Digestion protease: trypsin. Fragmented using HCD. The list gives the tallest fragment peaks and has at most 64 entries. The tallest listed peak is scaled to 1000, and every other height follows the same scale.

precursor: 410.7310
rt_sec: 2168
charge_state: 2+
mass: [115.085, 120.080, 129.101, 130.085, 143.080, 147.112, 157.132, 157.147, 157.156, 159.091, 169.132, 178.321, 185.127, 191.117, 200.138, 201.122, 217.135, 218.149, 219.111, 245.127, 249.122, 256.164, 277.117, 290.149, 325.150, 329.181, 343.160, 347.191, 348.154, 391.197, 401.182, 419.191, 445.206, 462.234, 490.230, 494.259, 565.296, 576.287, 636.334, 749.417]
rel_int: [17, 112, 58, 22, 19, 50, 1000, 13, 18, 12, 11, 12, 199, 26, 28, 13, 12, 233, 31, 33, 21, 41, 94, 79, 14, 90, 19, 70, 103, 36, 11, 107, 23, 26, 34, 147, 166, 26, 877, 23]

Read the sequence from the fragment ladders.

Precursor: m/z 410.7310; charge: 2+; neutral mass: 819.447 Da.

In the y series, reading runs from the C-terminus and begins at water plus a proton (19.018):
y1 147.112: +128.094 = K
y2 218.149: +71.037 = A
y3 347.191: +129.042 = E
y4 494.259: +147.068 = F
y5 565.296: +71.037 = A
y6 636.334: +71.038 = A
y7 749.417: +113.083 = L/I
Gap between the last y ion and the whole peptide (MH+): 71.04 = A

The b ions, taken from the N-terminus, build up from a proton (1.007):
b2 185.127: +184.120 = possibly A + L/I
b3 256.164: +71.037 = A

The peptide in the match is AIAAFEAK, at 819.449 Da by calculation. The mass differences alone cannot distinguish L from I.

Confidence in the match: 0.99
Peak labels: y1 at 147.112; y2 at 218.149; y3 at 347.191; y4 at 494.259; y5 at 565.296; y6 at 636.334; y7 at 749.417; b2 at 185.127; b3 at 256.164; y1-18 at 129.101; y1-17 at 130.085; y2-18 at 200.138; y2-17 at 201.122; y3-18 at 329.181; a2 at 157.132; internal AA-28 at 115.085; internal AA at 143.080; internal AF-28 at 191.117; internal AF at 219.111; internal FE-28 at 249.122; internal FE at 277.117; internal AAF at 290.149; internal AFE at 348.154; internal AAFE at 419.191; imm. F at 120.080